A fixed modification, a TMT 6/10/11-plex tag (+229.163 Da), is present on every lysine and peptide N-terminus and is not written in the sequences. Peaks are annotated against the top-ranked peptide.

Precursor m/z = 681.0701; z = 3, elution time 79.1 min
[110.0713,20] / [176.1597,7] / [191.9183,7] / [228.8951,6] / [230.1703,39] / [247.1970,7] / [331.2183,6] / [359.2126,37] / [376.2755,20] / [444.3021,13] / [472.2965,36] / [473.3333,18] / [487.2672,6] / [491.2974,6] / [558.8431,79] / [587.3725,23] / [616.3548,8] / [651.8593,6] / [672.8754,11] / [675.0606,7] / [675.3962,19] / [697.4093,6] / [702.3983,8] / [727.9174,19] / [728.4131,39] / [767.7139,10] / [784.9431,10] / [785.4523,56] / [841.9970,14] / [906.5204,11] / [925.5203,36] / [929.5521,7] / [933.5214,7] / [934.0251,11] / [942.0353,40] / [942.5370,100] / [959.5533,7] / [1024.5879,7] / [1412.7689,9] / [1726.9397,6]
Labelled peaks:
558.8431  y6++
785.4523  y10++
230.1703  intact tag
728.4131  y9-NH3++
359.2126  b1+
472.2965  b2+
925.5203  b6+
587.3725  y3+
376.2755  y1+
675.3962  p-NH3+++
727.9174  b9++
473.3333  y2+
841.9970  y11++
444.3021  a2+
784.9431  b10++
616.3548  y7++
702.3983  y4+
675.0606  p-H2O+++
697.4093  b4+
331.2183  a1+
Top candidate: ELPQIDGKDNPK
Match probability: 0.99
Formula: C82[13C]12H156N19[15N]3O27
Calculated monoisotopic mass: 2040.1824 Da
Error: +3.0 ppm
Share of listed intensity explained: 63%
Order taken from the database: P3-Q4, G7-K8

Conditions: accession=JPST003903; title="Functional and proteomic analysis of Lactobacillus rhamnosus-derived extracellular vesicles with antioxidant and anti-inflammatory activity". The specimen is from Lacticaseibacillus rhamnosus. Recorded for this sample: strain: BS-Pro-8 (KCTC 15876BP); material: bacterial vesicles (extracellular vesicles and cell-derived vesicles, pooled); method: TMT 6-plex, nano-LC C18, Orbitrap Exploris 480; tmt channels: extracellular vesicles and cell-derived vesicles. The protease used was trypsin. The peptide ions were fragmented by HCD.